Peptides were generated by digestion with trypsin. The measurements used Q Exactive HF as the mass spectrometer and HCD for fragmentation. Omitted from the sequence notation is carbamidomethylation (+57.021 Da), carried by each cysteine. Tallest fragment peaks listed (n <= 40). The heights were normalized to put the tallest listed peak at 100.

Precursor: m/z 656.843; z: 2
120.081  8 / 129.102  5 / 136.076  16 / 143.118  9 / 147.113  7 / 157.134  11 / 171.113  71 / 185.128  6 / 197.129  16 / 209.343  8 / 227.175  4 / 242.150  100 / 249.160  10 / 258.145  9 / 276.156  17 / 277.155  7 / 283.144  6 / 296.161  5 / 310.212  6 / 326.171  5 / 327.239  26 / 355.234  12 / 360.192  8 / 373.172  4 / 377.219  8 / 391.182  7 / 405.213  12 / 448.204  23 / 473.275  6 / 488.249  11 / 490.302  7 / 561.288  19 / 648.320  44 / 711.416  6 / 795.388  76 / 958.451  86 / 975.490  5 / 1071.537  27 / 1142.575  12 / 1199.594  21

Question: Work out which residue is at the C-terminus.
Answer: That is lysine (K).

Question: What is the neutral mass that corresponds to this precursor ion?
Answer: The calculation (m/z − 1.00728) × 2 returns 1311.671 Da.

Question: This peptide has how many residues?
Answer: 12 residues.

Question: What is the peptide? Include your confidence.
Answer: LGALYFSLGDEK, probability 0.99

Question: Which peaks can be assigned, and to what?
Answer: b3 (242.150), y8 (958.451), y7 (795.388), b2 (171.113), y6 (648.320), y9 (1071.537), a4 (327.239), y4 (448.204), y11 (1199.594), y5 (561.288), y2 (276.156), immonium Y (136.076), b4 (355.234), internal-GALY (405.213), y10 (1142.575), internal-AL-CO (157.134), internal-LY-CO (249.160), y2-H2O (258.145), a2 (143.118), immonium F (120.081), y3 (391.182), y1 (147.113), internal-LY (277.155), internal-AL (185.128), y1-H2O (129.102), y3-H2O (373.172)

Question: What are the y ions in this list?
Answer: y1, y2, y3, y4, y5, y6, y7, y8, y9, y10 and y11.